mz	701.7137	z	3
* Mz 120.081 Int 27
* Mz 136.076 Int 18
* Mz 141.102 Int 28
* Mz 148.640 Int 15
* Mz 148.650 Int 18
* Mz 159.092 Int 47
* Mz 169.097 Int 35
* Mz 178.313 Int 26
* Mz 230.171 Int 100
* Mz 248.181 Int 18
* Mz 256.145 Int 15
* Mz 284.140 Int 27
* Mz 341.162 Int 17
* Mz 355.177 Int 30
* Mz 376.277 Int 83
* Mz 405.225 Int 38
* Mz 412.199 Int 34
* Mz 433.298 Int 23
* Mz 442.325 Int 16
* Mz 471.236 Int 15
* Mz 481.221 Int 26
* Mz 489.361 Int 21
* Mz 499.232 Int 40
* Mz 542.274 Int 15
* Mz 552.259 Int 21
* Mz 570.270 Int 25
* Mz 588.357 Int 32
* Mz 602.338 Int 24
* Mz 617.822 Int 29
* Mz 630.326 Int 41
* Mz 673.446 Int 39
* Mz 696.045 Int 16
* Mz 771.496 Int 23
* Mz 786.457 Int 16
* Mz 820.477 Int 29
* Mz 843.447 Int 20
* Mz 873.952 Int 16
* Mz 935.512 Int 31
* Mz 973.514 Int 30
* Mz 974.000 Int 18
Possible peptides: not identified
Precursor neutral mass: 2102.119 Da

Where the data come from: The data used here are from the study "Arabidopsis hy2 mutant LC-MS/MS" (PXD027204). Origin (species): Arabidopsis thaliana. Conditions of this sample: strain: Col-4; material: seedlings; genotype: wild type; medium: half-strength Murashige and Skoog, 1% sucrose, agar; fraction: 5. Peptides were produced with trypsin as the protease. MS/MS on Orbitrap Fusion Lumos, fragmentation by HCD.